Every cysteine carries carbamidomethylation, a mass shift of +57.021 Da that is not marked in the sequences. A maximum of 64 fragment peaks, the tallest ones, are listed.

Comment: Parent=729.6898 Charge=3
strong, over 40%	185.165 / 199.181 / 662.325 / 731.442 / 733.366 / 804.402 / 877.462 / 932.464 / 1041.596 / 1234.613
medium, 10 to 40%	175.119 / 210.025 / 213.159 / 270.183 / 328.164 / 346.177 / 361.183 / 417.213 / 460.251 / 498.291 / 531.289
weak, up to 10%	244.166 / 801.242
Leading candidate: VIGVEPADSNCLQAAMAVGER - very strong, 99%
Modifications: only the fixed ones | Matched intensity: 54% | Backbone bonds with an ion: 11 of 20 | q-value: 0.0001 | Protein match: L-threonine dehydratase (ilvA-I, Q88HB4) | Residues: 225-245 | Measured neutral mass: 2186.048 Da
Peak identities:
175.12 y1
185.17 a2
213.16 b2
270.18 b3
361.18 y3
460.25 y4
498.29 b5
531.29 y5
662.33 y6
733.37 y7
804.40 y8
932.46 y9

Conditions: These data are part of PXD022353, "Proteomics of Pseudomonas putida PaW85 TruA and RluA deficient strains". In terms of species, the sample is from Pseudomonas putida KT2440. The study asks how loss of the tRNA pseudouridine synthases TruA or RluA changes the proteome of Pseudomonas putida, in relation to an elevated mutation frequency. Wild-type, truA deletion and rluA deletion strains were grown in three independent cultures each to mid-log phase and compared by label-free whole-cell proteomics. Digestion: trypsin. MS/MS acquired on LTQ Orbitrap XL.